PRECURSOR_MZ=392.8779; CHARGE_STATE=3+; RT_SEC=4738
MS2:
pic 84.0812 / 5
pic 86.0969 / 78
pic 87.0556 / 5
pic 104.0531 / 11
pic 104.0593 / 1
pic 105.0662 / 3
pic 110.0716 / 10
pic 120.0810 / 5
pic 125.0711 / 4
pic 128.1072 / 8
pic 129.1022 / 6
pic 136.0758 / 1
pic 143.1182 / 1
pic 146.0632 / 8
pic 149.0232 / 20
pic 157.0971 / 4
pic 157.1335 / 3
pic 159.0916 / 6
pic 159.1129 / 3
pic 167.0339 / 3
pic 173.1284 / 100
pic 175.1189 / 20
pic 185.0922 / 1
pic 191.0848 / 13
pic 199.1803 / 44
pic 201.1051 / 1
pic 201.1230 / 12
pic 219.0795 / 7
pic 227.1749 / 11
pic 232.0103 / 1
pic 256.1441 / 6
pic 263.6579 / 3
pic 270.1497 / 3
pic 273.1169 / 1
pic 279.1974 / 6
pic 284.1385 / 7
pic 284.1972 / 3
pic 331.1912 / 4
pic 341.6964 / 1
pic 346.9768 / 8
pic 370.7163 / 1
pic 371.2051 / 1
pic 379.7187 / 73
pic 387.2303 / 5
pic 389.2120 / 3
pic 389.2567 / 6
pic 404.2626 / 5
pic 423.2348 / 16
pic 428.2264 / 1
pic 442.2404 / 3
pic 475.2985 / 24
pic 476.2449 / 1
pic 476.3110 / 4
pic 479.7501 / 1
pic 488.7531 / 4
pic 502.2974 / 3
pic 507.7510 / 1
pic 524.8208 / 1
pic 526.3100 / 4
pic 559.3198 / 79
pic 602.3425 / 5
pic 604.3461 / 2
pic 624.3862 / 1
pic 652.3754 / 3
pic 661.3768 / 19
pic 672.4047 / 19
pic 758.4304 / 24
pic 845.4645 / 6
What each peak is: 175.1189: y1+; 404.2626: y3+; 475.2985: y4+; 661.3768: y5+; 331.1912: y5++; 758.4304: y6+; 379.7187: y6++; 845.4645: y7+; 423.2348: y7++; 488.7531: y8++; 201.1230: b2+; 387.2303: y3-NH3+; 370.7163: y6-H2O++; 371.2051: y6-NH3++; 479.7501: y8-H2O++; 173.1284: a2+; 157.0971: int(SP-CO); 185.0922: int(SP); 191.0848: int(MS-CO); 219.0795: int(MS); 256.1441: int(PW-CO); 284.1385: int(PW); 84.0812: imm K-NH3; 86.0969: imm L/I; 104.0531: imm M; 159.0916: imm W
Best match: SIMSPWATKR (firm, 99%)
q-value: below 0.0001 | Neutral mass: 1175.612 Da | Order not shown by the fragments: S1-I2, T8-K9

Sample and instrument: Sample organism: Pseudomonas aeruginosa PAO1. Proteins were subjected to digestion with trypsin. The instrument in this experiment was Q Exactive.